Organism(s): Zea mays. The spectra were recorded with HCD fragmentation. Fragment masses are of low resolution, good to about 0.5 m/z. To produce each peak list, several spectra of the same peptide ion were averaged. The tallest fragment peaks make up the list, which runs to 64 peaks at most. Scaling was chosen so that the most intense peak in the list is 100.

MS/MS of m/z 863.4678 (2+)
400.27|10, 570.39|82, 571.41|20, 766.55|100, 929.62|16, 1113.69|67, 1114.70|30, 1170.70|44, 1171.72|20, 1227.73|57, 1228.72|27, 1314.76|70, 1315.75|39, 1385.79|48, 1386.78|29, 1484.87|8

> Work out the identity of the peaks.
m/z 570.39: y5
m/z 571.41: y5 13C
m/z 766.55: y7
m/z 929.62: y8
m/z 1113.69: y10
m/z 1114.70: y10 13C
m/z 1170.70: y11
m/z 1171.72: y11 13C
m/z 1227.73: y12
m/z 1228.72: y12 13C
m/z 1314.76: y13
m/z 1315.75: y13 13C
m/z 1385.79: y14
m/z 1386.78: y14 13C
m/z 1484.87: y15

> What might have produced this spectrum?
AAVVASGGPSYPVPLGQR
Assignment confidence: high, 99%

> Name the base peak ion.
The peak at m/z 766.55 belongs to y7, i.e. the last 7 residues (PVPLGQR), charge 1+.

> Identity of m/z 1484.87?
m/z 1484.87 is labelled y15, which refers to the last 15 residues (VASGGPSYPVPLGQR), charge 1+.

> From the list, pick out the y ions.
y5, y7, y8, y10, y11, y12, y13, y14 and y15.